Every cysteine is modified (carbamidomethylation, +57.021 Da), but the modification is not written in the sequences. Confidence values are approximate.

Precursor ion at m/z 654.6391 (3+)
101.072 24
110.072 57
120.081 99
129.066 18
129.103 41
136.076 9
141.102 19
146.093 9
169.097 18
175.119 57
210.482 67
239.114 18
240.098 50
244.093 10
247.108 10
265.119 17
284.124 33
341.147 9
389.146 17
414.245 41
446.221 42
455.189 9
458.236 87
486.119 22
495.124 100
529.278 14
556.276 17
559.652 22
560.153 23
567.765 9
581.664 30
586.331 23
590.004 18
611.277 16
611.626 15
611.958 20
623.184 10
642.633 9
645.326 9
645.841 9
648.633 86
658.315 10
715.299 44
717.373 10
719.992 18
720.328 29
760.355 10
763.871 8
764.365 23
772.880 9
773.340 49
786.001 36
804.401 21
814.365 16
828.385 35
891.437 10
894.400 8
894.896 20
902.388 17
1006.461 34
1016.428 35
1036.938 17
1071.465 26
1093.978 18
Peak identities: {"101.07": "imm(Q)", "175.12": "y1", "265.12": "b4^2", "284.12": "internal PAD", "446.22": "y8^2", "458.24": "y4", "567.77": "y10^2", "586.33": "y5", "611.63": "y16^3", "611.96": "y16^3 isotope", "648.63": "p-H2O^3", "715.30": "b6", "717.37": "y6", "773.34": "y14-NH3^2", "804.40": "y7", "828.39": "b7", "891.44": "y8", "894.40": "b16^2", "1006.46": "y9", "1071.47": "b9"}
Call: ERNEGEIQDSSMKPADR
Match confidence: 0.99
Next best: none found
Modified residues: none | Molecular formula: C77H128N26O32S | Calculated monoisotopic mass: 1960.8909 Da | Error: +2.3 ppm | Explained intensity: 38% | Backbone bonds with an ion: 11 of 16 | Protein's organism: Homo sapiens | Measured neutral mass: 1960.895 Da | Order not fixed by the main ion series: R2-E4, G5-E6, P14-D16

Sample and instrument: The analysed material came from Homo sapiens. Sample conditions: strain: U2OS; material: cells; method: Q Exactive HF. The digest was prepared with trypsin. The experiment used HCD for fragmentation.